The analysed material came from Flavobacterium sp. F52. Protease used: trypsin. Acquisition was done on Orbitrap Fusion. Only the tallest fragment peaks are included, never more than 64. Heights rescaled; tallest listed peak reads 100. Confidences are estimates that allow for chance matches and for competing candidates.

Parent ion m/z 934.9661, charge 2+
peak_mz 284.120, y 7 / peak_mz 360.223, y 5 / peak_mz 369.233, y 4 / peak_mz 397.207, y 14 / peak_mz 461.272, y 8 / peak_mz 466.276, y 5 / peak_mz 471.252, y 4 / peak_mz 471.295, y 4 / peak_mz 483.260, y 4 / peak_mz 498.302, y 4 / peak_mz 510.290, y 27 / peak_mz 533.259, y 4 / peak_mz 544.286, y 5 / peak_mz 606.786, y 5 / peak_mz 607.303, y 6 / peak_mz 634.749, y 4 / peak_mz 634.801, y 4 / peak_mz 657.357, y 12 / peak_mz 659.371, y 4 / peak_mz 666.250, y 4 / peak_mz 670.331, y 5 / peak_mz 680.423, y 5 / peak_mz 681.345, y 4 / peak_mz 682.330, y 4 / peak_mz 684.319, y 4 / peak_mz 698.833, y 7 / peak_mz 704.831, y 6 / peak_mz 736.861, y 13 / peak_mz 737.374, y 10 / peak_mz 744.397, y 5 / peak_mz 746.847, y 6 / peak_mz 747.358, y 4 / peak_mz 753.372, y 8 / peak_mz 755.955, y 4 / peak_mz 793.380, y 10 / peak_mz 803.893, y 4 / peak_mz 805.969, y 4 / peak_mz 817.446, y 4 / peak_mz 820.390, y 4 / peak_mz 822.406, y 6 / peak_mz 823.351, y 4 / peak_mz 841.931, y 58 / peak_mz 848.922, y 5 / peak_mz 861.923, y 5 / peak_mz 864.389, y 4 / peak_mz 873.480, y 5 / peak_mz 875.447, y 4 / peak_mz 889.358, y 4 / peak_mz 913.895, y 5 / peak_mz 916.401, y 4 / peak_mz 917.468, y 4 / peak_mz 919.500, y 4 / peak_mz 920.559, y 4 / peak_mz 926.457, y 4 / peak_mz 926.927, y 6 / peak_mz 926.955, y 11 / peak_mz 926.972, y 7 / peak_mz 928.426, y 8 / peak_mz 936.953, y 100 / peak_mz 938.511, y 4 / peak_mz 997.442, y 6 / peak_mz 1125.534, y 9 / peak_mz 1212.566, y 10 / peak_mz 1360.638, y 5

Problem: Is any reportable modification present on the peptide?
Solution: No.

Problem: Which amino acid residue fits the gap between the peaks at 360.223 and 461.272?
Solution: Gap of 101.049 observed, consistent with residue mass 101.048 for threonine (T).

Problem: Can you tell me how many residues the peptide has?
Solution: The peptide is 16 residues long.

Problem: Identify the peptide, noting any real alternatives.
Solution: GEPIIFSKDEEYTNVK [99%]

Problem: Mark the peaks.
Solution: 841.931: y14++; 510.290: b5; 397.207: b4; 736.861: y12++; 657.357: b6; 1212.566: y10; 1125.534: y9; 753.372: y6; 461.272: y4; 284.120: b3; 746.847: b13-NH3++; 704.831: b12++; 997.442: y8; 607.303: y5-NH3; 360.223: y3; 744.397: b7; 606.786: y10++; 926.457: precursor-NH3++; 471.295: internal-PIIF